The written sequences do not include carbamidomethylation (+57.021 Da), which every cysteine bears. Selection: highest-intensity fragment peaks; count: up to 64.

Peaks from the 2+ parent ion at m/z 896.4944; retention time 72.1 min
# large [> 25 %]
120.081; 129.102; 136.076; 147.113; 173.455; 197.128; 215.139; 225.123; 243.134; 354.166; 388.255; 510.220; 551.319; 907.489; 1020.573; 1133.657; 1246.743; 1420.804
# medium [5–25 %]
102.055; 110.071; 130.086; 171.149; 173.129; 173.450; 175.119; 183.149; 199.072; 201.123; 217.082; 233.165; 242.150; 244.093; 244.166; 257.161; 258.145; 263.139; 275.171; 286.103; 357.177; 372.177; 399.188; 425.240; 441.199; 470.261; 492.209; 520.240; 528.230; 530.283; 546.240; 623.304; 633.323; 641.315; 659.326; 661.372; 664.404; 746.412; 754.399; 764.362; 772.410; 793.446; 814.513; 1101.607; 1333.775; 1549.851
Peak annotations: y1 at 147.11 | y2 at 275.17 | y3 at 388.26 | y4 at 551.32 | y5 at 664.40 | y6 at 793.45 | y7 at 907.49 | y8 at 1020.57 | y9 at 1133.66 | y10 at 1246.74 | y11 at 1333.78 | y12 at 1420.80 | y13 at 1549.85 | b2 at 243.13 | b3 at 372.18 | b5 at 546.24 | b6 at 659.33 | b7 at 772.41 | y1-H2O at 129.10 | y1-NH3 at 130.09 | y2-H2O at 257.16 | y2-NH3 at 258.15 | b2-H2O at 225.12 | b3-H2O at 354.17 | b4-H2O at 441.20 | b5-H2O at 528.23 | b6-H2O at 641.32 | b7-H2O at 754.40 | a1 at 102.06 | a2 at 215.14 | int(SL-CO) at 173.13 | int(ES-H2O) at 199.07 | int(SL) at 201.12 | int(ES) at 217.08 | int(LQ) at 242.15 | int(NE) at 244.09 | int(INE) at 357.18 | int(LINE) at 470.26 | int(NEIY) at 520.24 | Imm-Y at 136.08
Shortlist:
  EIESSLLINEIYLQK	high, 99%
Modified residues: none
Precursor error: +4.3 ppm
Matched intensity: 72%
Backbone bonds with an ion: 13 of 14
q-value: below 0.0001
Protein match: Uncharacterized protein (SMUL_0768, A0AA86ALZ1)
Organism: Sulfurospirillum multivorans
Residues whose order the peaks leave open: E1-I2

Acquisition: The study covers Sulfurospirillum multivorans and Sulfurospirillum cavolei NBRC 109482. Proteomics of Sulfurospirillum multivorans and Sulfurospirillum cavolei to study fermentative hydrogen production. Cells were grown on pyruvate alone (fermentation) or pyruvate with fumarate as electron acceptor (respiration), and their proteomes were compared to identify the hydrogenase and enzymes involved in fermentation. Sample conditions: material: cells; extract: crude extract, short SDS gel cleanup. The proteins had been digested by trypsin. MS/MS on Orbitrap Fusion, fragmentation by HCD.